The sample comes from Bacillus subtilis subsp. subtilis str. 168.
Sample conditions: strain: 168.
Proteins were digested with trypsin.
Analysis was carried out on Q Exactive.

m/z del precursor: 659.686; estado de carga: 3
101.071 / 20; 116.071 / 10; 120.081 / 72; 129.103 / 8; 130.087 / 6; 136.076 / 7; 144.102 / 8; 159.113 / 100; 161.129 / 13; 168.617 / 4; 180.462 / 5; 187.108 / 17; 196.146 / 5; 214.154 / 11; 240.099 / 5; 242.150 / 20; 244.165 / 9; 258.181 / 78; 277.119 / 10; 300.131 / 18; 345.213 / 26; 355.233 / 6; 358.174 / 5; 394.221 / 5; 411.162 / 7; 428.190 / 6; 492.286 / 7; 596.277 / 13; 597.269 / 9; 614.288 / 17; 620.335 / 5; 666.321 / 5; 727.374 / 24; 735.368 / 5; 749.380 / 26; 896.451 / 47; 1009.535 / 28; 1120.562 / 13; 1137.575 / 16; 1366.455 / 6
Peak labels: nothing assigned
Proposed sequence: unassigned
Neutral mass: 1976.036 Da